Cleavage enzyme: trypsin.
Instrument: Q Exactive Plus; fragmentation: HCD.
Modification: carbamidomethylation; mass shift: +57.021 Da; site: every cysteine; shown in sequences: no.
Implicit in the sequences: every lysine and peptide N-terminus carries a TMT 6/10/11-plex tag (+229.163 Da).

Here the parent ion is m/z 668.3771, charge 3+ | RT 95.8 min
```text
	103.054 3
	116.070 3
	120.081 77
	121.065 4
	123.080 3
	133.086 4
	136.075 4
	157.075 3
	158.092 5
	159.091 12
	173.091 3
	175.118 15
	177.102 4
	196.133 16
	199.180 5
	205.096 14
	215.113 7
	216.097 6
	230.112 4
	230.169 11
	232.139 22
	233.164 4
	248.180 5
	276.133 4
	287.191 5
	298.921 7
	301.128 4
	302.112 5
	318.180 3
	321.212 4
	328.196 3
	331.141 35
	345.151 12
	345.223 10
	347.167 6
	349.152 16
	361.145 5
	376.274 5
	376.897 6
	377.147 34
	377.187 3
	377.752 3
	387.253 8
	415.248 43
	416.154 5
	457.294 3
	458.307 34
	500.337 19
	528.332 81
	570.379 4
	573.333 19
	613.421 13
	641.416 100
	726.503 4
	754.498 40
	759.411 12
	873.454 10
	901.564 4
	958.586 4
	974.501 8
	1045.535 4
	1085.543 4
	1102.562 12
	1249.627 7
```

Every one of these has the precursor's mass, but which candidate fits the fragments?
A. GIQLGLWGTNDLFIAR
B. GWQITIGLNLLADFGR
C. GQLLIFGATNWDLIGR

C.

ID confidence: secure, 99%
Interpreted peaks:
immonium F: 120.081
y1-NH3: 158.092
immonium W: 159.091
internal-AT: 173.091
y1: 175.118
internal-FG-CO: 177.102
internal-FG: 205.096
y2-NH3: 215.113
internal-TN: 216.097
internal-GAT: 230.112
tag ion: 230.169
y2: 232.139
internal-FGA: 276.133
b1: 287.191
internal-NW: 301.128
internal-WD: 302.112
internal-IFG: 318.180
y3-NH3: 328.196
y3: 345.223
a2: 387.253
b2: 415.248
internal-NWD: 416.154
y4: 458.307
a3: 500.337
b3: 528.332
y5: 573.333
a4: 613.421
b4: 641.416
a5: 726.503
b5: 754.498
y6: 759.411
y7: 873.454
b6: 901.564
b7: 958.586
y8: 974.501
y9: 1045.535
y10-NH3: 1085.543
y10: 1102.562
y11: 1249.627